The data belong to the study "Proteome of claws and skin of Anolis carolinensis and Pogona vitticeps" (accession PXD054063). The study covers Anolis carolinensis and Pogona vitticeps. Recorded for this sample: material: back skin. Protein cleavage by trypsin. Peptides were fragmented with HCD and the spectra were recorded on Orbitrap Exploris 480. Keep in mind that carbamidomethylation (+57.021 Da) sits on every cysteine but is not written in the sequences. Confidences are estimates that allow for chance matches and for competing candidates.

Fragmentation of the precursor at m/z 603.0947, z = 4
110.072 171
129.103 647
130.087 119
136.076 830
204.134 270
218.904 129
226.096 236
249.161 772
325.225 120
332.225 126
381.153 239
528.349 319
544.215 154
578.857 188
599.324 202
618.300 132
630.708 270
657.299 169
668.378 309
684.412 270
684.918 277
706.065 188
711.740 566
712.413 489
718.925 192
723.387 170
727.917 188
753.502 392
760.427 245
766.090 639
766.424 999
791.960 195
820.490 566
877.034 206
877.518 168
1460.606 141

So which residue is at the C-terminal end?
Lysine (K)

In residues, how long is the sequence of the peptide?
Its length is 21 residues.

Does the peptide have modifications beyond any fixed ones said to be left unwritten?
The answer is no.

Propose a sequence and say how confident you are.
LYDQHIGKSPNFQKPKPVKGK - very strong

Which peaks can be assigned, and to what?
{"imm(H)": 110.072, "y1-H2O": 129.103, "y1-NH3": 130.087, "imm(Y)": 136.076, "y2": 204.134, "a2": 249.161, "internal KPV": 325.225, "y3": 332.225, "internal DQH": 381.153, "y5": 528.349, "internal YDQH": 544.215, "y10 2+": 578.857, "b11-H2O 2+": 618.300, "y17 3+": 630.708, "b5": 657.299, "y12 2+": 684.412, "y12 2+ M+1": 684.918, "y19 3+": 711.740, "y13-H2O 2+": 718.925, "y13 2+": 727.917, "y7": 753.502, "y20 3+": 766.090, "y20 3+ M+1": 766.424, "y14 2+": 791.960, "y15 2+": 820.490, "y16 2+": 877.034}

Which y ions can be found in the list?
y2, y3, y5, y7, y10, y12, y13, y14, y15, y16, y17, y19 and y20.

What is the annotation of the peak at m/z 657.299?
The signal at m/z 657.299 corresponds to b5, namely the first 5 residues (LYDQH), charge 1+.

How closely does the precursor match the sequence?
theoretical_mz=603.0905; error=+7.0 ppm.

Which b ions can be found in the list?
b5.